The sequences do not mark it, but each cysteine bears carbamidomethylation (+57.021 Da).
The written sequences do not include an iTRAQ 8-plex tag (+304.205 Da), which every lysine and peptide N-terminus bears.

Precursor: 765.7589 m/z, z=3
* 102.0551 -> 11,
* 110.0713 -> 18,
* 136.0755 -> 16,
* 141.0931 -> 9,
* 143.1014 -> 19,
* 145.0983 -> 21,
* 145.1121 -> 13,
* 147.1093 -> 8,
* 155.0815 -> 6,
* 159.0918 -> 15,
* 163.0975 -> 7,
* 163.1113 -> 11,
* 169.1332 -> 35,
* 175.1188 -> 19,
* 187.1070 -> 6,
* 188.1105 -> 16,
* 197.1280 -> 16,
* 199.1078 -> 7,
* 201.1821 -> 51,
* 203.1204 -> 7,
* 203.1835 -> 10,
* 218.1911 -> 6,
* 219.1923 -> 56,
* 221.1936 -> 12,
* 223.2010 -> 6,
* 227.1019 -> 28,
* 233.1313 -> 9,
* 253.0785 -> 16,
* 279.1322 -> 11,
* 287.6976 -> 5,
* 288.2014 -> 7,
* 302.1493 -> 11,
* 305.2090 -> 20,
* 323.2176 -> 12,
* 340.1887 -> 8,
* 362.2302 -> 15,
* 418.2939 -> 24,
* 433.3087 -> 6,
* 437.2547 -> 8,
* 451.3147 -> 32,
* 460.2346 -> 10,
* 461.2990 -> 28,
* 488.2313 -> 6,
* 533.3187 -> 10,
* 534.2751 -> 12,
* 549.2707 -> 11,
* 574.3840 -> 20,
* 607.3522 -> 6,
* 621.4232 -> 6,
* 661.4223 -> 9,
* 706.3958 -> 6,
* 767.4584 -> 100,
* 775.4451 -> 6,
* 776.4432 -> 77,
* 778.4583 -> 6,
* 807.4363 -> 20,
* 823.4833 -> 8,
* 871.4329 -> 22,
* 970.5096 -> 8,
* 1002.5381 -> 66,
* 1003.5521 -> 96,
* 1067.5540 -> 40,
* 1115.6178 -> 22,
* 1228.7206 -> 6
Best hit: GVISDPELLPVTSM(ox)TFLR
Confidence: 99%
Not ruled out: none found
Calculated monoisotopic mass: 2294.2499 Da; Backbone bonds with an ion: 12 of 17; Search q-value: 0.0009; Protein: Neurexin-4 (C7M84_022468, A0A423U6L7); Protein's organism: Penaeus vannamei; Residues whose order the peaks leave open: P6-E7, T12-F16
Annotation:
ion	m/z
imm E	102.06
y1	175.12
y2	288.20
intact tag	305.21
internal PEL	340.19
b1	362.23
a2	433.31
b2	461.30
y9²⁺	534.28
b3	574.38
b4	661.42
b5	776.44
y7-CH4SO	807.44
y7	871.43
y8	970.51
b7	1002.54
y9-CH4SO	1003.55
y9	1067.55
b8	1115.62
b9	1228.72

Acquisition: The sample was taken from Penaeus vannamei. Sample conditions: material: hepatopancreas; treatment: white spot syndrome virus infection; time: 12 h post infection. Protein digestion was performed with trypsin. The experiment used Q Exactive HF as its mass spectrometer.